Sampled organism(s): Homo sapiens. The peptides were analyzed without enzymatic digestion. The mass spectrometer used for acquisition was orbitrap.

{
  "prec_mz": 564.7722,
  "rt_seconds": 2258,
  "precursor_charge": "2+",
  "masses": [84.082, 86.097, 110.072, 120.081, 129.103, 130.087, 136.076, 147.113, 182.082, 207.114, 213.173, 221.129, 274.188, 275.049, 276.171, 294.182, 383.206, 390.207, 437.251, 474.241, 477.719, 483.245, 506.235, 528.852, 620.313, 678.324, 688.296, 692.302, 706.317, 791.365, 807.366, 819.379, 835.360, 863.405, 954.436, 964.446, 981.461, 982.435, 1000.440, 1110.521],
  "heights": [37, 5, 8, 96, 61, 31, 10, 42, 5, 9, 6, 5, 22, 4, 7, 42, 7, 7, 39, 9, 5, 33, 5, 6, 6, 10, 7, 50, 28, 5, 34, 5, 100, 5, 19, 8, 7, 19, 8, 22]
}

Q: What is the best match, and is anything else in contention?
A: FSDRAEEFK
P(correct): 99%
Other contenders: none found

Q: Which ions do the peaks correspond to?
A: b(7) (835.360); immonium F (120.081); y(1)-18 (129.103); y(1) (147.113); y(2) (294.182); immonium K-17 (84.082); a(7) (807.366); y(1)-17 (130.087); b(6) (706.317); a(8) (954.436); b(8) (982.435); a(6) (678.324); a(2) (207.114); y(8)-17 (964.446); y(8) (981.461); y(2)-18 (276.171); y(6)^2 (390.207); b(4) (506.235)